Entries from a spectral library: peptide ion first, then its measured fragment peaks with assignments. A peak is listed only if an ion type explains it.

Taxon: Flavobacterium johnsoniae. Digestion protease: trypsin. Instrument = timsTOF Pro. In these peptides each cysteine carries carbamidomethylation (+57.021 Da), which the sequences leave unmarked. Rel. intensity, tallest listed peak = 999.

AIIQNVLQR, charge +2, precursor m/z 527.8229
(303.176,104) y2; (416.263,87) y3; (515.329,50) y4; (629.374,687) y5; (740.405,283) y6-NH3;
(757.428,999) y6; (870.512,473) y7
Reliability: secure

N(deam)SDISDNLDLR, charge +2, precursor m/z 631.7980
(288.201,68) y2; (300.085,105) b3-H2O; (318.092,294) b3; (413.168,30) b4-H2O; (431.178,101) b4;
(490.210,26) a5; (499.292,54) y4-NH3; (516.316,93) y4; (518.205,38) b5; (623.287,33) precursor-NH3++;
(728.356,35) y6-NH3; (745.382,205) y6; (832.419,999) y7; (860.374,36) b8; (945.487,191) y8;
(1060.509,68) y9
Reliability: secure